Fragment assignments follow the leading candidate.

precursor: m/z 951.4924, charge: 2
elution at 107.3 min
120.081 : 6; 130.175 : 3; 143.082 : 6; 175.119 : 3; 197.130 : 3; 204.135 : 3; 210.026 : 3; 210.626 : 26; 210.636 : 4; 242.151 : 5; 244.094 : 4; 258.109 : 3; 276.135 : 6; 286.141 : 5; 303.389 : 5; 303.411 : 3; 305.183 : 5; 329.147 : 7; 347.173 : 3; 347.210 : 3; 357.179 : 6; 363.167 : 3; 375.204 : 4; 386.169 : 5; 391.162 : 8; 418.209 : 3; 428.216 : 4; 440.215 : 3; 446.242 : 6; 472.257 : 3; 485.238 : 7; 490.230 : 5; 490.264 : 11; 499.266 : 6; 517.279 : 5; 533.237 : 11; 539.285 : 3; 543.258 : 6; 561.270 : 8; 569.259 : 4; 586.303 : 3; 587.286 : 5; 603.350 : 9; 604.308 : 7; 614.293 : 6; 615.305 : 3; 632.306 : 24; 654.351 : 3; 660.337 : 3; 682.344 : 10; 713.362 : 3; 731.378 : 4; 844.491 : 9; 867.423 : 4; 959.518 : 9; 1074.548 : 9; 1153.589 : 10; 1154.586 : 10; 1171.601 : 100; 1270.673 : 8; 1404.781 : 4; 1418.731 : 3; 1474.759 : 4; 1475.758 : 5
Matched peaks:
m/z 120.081: imm F
m/z 143.082: b2
m/z 197.130: internal VP
m/z 204.135: y2
m/z 242.151: b3
m/z 244.094: internal DAG
m/z 276.135: internal AGF
m/z 286.141: internal AVD
m/z 305.183: y3
m/z 357.179: b4
m/z 375.204: internal AGFV
m/z 391.162: internal DAGF
m/z 428.216: b5
m/z 472.257: y5-18
m/z 485.238: b6
m/z 490.264: y5
m/z 569.259: internal PN[Deamidated]DLQ
m/z 586.303: y11^2
m/z 603.350: y6
m/z 604.308: a7
m/z 614.293: b7-18
m/z 632.306: b7
m/z 682.344: internal PN[Deamidated]DLQI
m/z 713.362: b8-18
m/z 731.378: b8
m/z 844.491: y8
m/z 959.518: y9
m/z 1074.548: y10
m/z 1153.589: y11-18
m/z 1154.586: y11-18 isotope
m/z 1171.601: y11
m/z 1270.673: y12
m/z 1474.759: y14
m/z 1475.758: y14 isotope
Top hit: AAVDAGFVPN[Deamidated]DLQIGQTGK
How sure: firm, 99%
PTMs: deamidation on N10
Elemental formula: C83H132N22O29
Monoisotopic mass: 1900.9531 Da
Mass error: +9.0 ppm
Matched intensity: 68%
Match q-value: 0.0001
Source protein: LD07532p (wal, Q7KLW5)
Protein positions: 260-278
Order taken from the database: L12-Q13, G15-Q16, G18-K19

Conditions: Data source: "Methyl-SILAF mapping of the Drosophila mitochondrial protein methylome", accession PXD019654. The sample was sourced from Drosophila melanogaster. Digestion: trypsin. Peptides were fragmented with HCD.